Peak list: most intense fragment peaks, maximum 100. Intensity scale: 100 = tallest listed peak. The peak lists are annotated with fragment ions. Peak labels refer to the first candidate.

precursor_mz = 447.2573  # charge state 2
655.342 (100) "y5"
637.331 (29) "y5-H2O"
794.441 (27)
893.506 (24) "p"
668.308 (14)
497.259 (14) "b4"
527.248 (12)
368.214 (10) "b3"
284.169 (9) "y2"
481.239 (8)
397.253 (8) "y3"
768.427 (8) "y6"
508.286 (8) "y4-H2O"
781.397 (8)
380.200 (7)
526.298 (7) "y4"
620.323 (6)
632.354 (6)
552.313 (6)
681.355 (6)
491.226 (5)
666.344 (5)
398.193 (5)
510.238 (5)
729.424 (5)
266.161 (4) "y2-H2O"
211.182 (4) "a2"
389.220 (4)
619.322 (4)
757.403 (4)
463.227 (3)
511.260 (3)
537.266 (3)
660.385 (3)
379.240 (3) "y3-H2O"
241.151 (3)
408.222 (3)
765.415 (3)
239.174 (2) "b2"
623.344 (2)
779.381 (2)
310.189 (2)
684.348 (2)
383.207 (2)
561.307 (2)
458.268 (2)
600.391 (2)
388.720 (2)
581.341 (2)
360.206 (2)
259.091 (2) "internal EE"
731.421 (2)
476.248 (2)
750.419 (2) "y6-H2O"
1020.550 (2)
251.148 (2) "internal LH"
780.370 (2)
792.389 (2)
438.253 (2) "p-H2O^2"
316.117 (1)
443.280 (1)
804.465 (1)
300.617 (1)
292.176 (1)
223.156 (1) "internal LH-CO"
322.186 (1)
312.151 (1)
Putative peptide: [+26.0157]-VLEELHK (0.90)
Monoisotopic mass: 892.5018 Da
Mass error: -2.0 ppm
Intensity explained: 55%
Cleavages seen: 5 of 6
Protein's organism: Homo sapiens
Observed mass: 892.500 Da
Order not fixed by the main ion series: H6-K7

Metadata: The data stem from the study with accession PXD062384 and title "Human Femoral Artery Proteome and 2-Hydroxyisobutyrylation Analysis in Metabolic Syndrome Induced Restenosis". The sample analysed here came from Homo sapiens. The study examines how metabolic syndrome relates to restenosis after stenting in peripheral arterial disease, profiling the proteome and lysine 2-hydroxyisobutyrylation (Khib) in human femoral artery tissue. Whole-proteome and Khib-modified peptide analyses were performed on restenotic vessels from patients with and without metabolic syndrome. Digested with trypsin. Run on timsTOF Pro. Charge deconvolution was applied to those fragments whose charge was readable.